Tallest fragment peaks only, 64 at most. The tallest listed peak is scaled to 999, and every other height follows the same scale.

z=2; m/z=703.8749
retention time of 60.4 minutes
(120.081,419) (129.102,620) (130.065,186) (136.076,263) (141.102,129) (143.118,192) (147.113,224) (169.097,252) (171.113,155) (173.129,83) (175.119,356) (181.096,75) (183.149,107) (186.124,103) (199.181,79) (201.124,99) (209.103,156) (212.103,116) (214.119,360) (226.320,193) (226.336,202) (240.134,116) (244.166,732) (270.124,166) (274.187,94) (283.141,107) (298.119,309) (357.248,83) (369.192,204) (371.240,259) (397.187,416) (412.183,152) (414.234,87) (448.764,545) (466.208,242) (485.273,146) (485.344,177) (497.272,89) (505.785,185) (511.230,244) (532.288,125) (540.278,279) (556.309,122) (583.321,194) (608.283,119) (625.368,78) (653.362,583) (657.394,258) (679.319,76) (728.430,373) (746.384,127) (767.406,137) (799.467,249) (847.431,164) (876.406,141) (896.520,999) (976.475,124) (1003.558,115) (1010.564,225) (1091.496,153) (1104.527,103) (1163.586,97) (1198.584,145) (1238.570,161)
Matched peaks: 147.113 is y1, 244.166 is y2, 357.248 is y3, 485.344 is y4, 657.394 is y6, 728.430 is y7, 799.467 is y8, 896.520 is y9, 448.764 is y9(2+), 1010.564 is y10, 505.785 is y10(2+), 298.119 is b2, 397.187 is b3, 511.230 is b4, 608.283 is b5, 679.319 is b6, 1163.586 is b11, 129.102 is y1-H2O, 497.272 is y10-NH3(2+), 270.124 is a2, 369.192 is a3, 141.102 is internal-PA-CO, 169.097 is internal-PA, 186.124 is internal-VN-CO, 212.103 is internal-NP, 214.119 is internal-VN, 240.134 is internal-PAA, 283.141 is internal-NPA, 412.183 is internal-PAAGD, 414.234 is internal-GDKL, 540.278 is internal-PAAGDK
Candidates, best first:
1. [-17.0265]-QWVNPAAGDKLPK | confident, 99%
Molecular formula: C65H99N17O18
Error: -0.1 ppm
Matched intensity: 58%
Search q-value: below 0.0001
Neutral mass: 1405.735 Da
Residues the ladder does not order: Q1-W2, G8-D9
Likely also present: AVFDETYPDPVR (2+, m/z 704.84): 171.113 is b2, 175.119 is y1, 274.187 is y2, 371.240 is y3, 583.321 is y5, 746.384 is y6, 847.431 is y7, 976.475 is y8, 1091.496 is y9, 1238.570 is y10

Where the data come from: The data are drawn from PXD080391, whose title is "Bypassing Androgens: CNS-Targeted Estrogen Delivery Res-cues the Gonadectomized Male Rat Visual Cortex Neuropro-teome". Sample organism: Rattus norvegicus. Experimental condition: strain: Brown Norway; material: visual cortex. The peptides result from digestion with trypsin. Spectra were acquired on Orbitrap Exploris 480.